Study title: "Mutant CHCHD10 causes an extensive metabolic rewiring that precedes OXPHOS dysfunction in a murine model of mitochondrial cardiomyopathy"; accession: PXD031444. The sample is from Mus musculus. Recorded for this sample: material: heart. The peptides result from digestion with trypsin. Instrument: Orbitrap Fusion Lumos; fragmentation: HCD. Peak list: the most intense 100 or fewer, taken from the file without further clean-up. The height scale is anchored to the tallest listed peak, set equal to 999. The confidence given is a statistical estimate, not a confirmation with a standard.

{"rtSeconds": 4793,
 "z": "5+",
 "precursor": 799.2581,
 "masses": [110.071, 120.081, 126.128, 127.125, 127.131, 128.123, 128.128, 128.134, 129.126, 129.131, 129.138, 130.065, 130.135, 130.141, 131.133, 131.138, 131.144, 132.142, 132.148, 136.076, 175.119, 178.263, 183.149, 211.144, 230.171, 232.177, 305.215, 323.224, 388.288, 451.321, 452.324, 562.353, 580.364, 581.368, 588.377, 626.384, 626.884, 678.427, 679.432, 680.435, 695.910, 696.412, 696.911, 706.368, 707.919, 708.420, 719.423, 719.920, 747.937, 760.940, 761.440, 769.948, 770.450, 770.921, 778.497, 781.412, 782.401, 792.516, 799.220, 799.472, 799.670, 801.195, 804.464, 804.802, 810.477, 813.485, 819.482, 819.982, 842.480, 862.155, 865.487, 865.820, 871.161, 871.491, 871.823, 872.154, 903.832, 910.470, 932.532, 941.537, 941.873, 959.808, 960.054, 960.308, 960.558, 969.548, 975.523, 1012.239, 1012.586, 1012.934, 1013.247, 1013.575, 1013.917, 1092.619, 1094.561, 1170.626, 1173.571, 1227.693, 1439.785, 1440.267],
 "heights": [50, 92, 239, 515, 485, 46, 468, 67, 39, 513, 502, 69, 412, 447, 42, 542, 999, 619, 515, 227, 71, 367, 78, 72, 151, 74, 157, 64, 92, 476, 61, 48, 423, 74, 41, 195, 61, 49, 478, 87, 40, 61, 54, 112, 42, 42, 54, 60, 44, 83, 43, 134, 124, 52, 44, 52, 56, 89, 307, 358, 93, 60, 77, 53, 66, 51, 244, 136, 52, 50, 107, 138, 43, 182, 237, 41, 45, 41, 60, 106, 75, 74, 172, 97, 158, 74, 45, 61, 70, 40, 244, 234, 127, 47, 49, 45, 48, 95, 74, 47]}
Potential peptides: {"(tmtpro)-NTADLK(tmtpro)WTVPEK(tmtpro)DGGSPITNYIVEK(tmtpro)": "very strong"}
PTMs: a TMTpro tag on the N-terminus, a TMTpro tag on K6, a TMTpro tag on K12 and a TMTpro tag on K25; Theoretical neutral mass: 3991.2413 Da; Share of listed intensity explained: 71%; Cleavages seen: 15 of 24; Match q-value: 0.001; Protein: Titin (Ttn, A2ASS6); Location: 15887-15911; Protein's organism: Mus musculus; Stretches of unproven order: N1-D4, L5-K6, P10-E11, K12-D13, T19-Y21
Assignments:
126.128  reporter ion
127.125  reporter ion
127.131  reporter ion
128.123  reporter ion
128.128  reporter ion
128.134  reporter ion
129.126  reporter ion
129.131  reporter ion
129.138  reporter ion
130.135  reporter ion
130.141  reporter ion
131.133  reporter ion
131.138  reporter ion
131.144  reporter ion
132.142  reporter ion
132.148  reporter ion
136.076  imm(Y)
183.149  internal-PI-CO
211.144  internal-PI
305.215  cleaved tag
451.321  y1
452.324  y1 isotope
562.353  y2-H2O
580.364  y2
581.368  y2 isotope
626.384  b6^2+
626.884  b6^2+ isotope
679.432  y3
680.435  y3 isotope
706.368  b4
719.423  b7^2+
719.920  b7^2+ isotope
760.940  b8-H2O^2+
761.440  b8-H2O^2+ isotope
769.948  b8^2+
770.450  b8^2+ isotope
792.516  y4
804.464  b13^3+
804.802  b13^3+ isotope
810.477  b9-H2O^2+
819.482  b9^2+
819.982  b9^2+ isotope
842.480  b15^3+
871.491  b16^3+
871.823  b16^3+ isotope
872.154  b16^3+ 2nd isotope
903.832  b17^3+
932.532  b11^2+
941.537  b18^3+
941.873  b18^3+ isotope
1227.693  y17^2+